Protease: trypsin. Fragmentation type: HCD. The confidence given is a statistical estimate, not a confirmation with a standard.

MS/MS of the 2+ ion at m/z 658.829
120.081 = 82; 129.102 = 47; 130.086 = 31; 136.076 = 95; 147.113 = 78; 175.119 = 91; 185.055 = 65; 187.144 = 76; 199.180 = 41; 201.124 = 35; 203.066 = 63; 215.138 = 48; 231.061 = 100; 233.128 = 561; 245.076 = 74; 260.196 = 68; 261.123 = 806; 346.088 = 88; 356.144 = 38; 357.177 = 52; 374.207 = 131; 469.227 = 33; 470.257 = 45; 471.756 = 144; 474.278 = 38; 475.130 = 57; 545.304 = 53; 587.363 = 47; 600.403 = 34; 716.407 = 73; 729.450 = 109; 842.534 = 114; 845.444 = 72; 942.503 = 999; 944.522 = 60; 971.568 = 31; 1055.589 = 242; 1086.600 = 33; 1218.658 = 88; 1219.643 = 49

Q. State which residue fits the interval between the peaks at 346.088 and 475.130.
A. They sit 129.042 apart, and that matches glutamate (E) (residue mass 129.043).

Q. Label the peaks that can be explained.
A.
m/z 842.534: y7
m/z 729.450: y6
m/z 231.061: b2
m/z 346.088: b3
m/z 147.113: y1
m/z 260.196: y2
m/z 203.066: a2
m/z 475.130: b4
m/z 129.102: y1-H2O
m/z 600.403: y5
m/z 1086.600: y9
m/z 971.568: y8
m/z 130.086: y1-NH3

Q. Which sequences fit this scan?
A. DDDEIENLILK
ID confidence: fairly confident
Not ruled out: none in contention

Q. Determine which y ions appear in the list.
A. y1, y2, y5, y6, y7, y8 and y9.

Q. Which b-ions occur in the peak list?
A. b2, b3 and b4.

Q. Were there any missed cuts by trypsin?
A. None.

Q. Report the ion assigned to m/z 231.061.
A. What appears at m/z 231.061 is b2, namely the first 2 residues (DD), charge 1+.